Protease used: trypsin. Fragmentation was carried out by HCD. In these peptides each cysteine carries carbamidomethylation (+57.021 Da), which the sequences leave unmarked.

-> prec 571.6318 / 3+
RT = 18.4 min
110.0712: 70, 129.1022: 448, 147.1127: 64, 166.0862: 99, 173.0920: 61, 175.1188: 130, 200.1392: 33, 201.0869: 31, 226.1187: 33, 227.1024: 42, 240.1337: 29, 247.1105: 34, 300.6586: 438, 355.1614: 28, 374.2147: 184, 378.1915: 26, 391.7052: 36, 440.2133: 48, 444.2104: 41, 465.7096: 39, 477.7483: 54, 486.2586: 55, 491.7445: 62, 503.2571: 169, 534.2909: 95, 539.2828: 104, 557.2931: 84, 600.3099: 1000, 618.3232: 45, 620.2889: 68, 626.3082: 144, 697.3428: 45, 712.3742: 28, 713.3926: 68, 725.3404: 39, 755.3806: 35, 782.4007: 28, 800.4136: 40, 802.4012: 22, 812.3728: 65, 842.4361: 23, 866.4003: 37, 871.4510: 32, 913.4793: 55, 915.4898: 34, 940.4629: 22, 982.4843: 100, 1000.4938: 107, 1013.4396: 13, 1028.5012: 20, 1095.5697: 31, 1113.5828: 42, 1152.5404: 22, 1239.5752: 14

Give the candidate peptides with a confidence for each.
#1 EAKEVKDAEIPEGAAR - 99%

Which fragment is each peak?
600.31  y6
300.66  y6^2
374.21  y4
503.26  y5
175.12  y1
1000.49  b9
539.28  b5-H2O
982.48  b9-H2O
557.29  b5
713.39  y7
491.74  b9-H2O^2
173.09  a2
913.48  y9
440.21  b4-H2O
227.10  int. PE
1113.58  b10
444.21  int. KDAE
800.41  b7
391.71  b7-H2O^2
200.14  int. AK
871.45  b8
201.09  b2
1095.57  b10-H2O
782.40  b7-H2O
355.16  int. PEGA
842.44  y8
1028.50  y10

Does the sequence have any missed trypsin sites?
2; cleavage was missed after K3 and K6.

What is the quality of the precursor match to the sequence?
That is an error of -0.3 ppm, since the calculated m/z is 571.6320.